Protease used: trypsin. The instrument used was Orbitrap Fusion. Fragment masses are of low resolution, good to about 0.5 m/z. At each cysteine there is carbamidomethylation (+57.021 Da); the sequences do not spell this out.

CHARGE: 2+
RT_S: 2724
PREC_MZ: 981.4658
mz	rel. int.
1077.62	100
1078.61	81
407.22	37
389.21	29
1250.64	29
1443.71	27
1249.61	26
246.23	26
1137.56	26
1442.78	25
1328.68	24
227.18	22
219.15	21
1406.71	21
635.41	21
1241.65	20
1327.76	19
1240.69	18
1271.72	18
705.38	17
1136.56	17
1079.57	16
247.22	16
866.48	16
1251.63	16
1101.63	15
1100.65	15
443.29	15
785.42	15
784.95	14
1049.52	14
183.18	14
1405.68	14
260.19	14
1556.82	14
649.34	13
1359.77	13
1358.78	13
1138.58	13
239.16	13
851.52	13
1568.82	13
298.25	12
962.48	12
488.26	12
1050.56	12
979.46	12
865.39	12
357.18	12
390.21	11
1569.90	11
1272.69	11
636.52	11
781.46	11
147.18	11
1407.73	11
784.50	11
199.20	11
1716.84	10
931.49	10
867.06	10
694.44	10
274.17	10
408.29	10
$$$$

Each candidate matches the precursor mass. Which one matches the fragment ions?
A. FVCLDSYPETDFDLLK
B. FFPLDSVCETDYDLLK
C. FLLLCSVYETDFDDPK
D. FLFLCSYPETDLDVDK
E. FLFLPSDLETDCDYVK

Result: A, FVCLDSYPETDFDLLK. How many b and y ions does each candidate match? 11 for A, 5 for B, 2 for C, 4 for D and 6 for E.

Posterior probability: 99%
Annotation: 1077.62 y(9), 1078.61 y(9) iso1, 407.22 b(3), 389.21 b(3)-H2O, 1443.71 y(12) iso1, 1442.78 y(12), 219.15 a(2), 635.41 b(5) or y(5), 1327.76 y(11), 1240.69 y(10), 247.22 b(2), 260.19 y(2), 851.52 y(7), 488.26 y(4), 147.18 y(1), 694.44 a(6), 408.29 b(3) iso1